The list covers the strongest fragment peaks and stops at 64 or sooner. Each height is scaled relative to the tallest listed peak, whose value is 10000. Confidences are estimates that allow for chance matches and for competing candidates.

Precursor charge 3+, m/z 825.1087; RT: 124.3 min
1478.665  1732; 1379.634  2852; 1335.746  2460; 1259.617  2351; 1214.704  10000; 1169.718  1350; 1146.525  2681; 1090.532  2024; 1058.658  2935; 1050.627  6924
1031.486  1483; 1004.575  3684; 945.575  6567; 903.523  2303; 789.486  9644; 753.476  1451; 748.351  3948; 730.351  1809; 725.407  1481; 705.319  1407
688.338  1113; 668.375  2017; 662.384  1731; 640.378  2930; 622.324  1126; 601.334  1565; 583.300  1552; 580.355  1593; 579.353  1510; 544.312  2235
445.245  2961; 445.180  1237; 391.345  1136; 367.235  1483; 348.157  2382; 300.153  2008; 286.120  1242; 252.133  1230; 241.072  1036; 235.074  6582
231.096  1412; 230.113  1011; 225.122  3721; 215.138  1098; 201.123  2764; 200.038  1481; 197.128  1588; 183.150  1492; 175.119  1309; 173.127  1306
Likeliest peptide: HHSVTWPATELPITQLTSSIVR, good
PTMs: none; Molecular formula: C111H177N31O33; Mass error: -3.3 ppm; Backbone bonds with an ion: 7 of 21; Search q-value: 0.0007; Species: Homo sapiens; Precursor neutral mass: 2472.304 Da; Residues whose order the peaks leave open: H1-W6, P7-E10, P12-I13, Q15-L16, T17-V21
Annotated peaks: 175.119 y(1)+ | 544.312 y(5)-NH3+ | 662.384 y(6)+ | 730.351 b(6)-H2O+ | 748.351 b(6)+ | 903.523 y(8)+ | 1004.575 y(9)+ | 1146.525 b(10)+ | 1214.704 y(11)+ | 1259.617 b(11)+

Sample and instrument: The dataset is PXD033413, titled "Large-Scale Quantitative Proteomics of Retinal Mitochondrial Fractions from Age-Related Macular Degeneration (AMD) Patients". The sample analysed here came from Homo sapiens. Conditions of this sample: material: retinal pigment epithelium, organelle-enriched fraction; clinical group: early AMD (Minnesota Grading System stage 2). The peptides come from proteins digested with trypsin. The spectra were recorded on Orbitrap Fusion Lumos.